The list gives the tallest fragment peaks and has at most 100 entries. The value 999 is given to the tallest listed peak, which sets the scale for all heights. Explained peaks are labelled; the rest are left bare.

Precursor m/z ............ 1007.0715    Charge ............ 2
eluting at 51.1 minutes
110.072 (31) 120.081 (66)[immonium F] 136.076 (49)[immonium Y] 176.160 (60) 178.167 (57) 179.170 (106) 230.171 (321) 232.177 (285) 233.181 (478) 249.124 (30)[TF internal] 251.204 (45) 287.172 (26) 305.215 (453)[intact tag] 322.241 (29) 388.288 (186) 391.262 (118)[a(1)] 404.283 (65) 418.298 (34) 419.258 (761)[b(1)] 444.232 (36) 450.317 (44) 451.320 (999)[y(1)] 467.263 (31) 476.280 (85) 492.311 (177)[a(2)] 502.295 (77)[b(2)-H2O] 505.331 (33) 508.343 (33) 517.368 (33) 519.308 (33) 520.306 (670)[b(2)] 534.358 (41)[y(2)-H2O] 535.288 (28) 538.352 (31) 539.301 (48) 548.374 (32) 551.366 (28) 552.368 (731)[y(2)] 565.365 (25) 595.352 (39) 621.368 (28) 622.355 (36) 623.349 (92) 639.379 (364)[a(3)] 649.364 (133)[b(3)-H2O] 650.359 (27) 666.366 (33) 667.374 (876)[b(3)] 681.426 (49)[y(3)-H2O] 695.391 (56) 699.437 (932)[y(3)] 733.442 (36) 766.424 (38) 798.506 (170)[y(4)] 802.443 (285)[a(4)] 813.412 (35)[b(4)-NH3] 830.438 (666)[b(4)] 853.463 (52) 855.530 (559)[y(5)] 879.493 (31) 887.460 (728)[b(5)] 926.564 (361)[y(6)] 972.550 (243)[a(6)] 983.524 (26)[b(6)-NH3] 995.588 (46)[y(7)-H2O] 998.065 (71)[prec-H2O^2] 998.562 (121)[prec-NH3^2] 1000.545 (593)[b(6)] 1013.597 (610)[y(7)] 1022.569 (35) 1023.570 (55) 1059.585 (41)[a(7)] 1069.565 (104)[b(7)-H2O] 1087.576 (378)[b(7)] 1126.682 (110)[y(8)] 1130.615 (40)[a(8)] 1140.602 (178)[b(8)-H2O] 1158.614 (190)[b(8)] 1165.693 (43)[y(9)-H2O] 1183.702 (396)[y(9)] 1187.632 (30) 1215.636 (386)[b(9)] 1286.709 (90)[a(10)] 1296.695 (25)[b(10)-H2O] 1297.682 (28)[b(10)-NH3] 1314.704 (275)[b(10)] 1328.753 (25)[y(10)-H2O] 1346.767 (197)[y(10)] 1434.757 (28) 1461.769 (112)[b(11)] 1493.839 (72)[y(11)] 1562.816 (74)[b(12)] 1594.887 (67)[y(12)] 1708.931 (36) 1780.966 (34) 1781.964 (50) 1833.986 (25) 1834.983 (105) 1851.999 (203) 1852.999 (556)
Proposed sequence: (tmtpro)-NTFYGLSAGVFTK(tmtpro), probability 0.99
Modifications: a TMTpro tag on the N-terminus and a TMTpro tag on K13 | Molecular formula: C82[13C]14H147N17[15N]4O25 | Monoisotopic mass: 2012.1228 Da | Precursor mass error: +2.8 ppm | Backbone bonds with an ion: 12 of 12 | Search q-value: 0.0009 | Protein's organism: Homo sapiens | Measured neutral mass: 2012.128 Da | Specificity: one end was not made by the enzyme | Residues whose order the peaks leave open: none

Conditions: Organism of origin: Homo sapiens. Recorded for this sample: material: cells; health: childhood B cell precursor acute lymphoblastic leukemia; extract: soluble protein after heat treatment; fraction: 56. The proteins were cleaved with trypsin. For these measurements the instrument was Q Exactive HF and fragmentation was done by HCD.